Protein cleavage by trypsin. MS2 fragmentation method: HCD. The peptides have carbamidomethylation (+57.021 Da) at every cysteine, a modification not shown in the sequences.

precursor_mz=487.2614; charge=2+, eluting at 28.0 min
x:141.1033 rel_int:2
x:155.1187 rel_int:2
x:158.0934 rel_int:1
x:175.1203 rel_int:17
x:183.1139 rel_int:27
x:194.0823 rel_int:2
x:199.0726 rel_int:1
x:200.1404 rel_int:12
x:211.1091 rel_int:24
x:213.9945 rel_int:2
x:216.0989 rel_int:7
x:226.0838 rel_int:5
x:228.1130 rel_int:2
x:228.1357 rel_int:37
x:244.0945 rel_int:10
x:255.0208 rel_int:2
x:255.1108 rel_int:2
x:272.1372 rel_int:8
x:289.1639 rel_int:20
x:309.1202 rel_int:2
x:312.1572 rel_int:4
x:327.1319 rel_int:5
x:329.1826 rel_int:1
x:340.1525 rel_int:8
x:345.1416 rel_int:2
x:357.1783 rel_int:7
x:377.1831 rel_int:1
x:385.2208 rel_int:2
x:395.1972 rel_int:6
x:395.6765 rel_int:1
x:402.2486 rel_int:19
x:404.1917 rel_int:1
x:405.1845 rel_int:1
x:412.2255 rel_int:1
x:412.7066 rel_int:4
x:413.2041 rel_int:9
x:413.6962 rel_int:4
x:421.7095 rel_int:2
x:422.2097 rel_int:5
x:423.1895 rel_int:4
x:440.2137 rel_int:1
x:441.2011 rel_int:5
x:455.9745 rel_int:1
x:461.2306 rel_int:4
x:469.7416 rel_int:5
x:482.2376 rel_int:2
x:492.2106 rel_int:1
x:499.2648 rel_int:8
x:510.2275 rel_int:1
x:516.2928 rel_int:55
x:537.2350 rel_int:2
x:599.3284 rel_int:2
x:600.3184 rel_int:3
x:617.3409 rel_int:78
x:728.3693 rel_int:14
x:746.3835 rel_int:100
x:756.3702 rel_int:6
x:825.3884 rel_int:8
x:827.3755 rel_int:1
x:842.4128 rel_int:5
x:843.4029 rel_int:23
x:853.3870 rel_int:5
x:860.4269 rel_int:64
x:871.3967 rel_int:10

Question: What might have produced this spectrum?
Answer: LNETNLNR
Confidence in the match: 0.99

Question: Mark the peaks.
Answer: 158.0934 = y1-NH3; 175.1203 = y1; 200.1404 = a2; 211.1091 = b2-NH3; 216.0989 = int TN; 226.0838 = int NE-H2O; 228.1357 = b2; 244.0945 = int NE; 272.1372 = y2-NH3; 289.1639 = y2; 327.1319 = int NET-H2O; 329.1826 = a3; 340.1525 = b3-NH3; 345.1416 = int NET; 357.1783 = b3; 385.2208 = y3-NH3; 402.2486 = y3; 421.7095 = y7-H2O++; 440.2137 = b4-H2O; 441.2011 = b4-NH3; 499.2648 = y4-NH3; 516.2928 = y4; 599.3284 = y5-H2O; 600.3184 = y5-NH3; 617.3409 = y5; 728.3693 = y6-H2O; 746.3835 = y6; 842.4128 = y7-H2O; 843.4029 = y7-NH3; 860.4269 = y7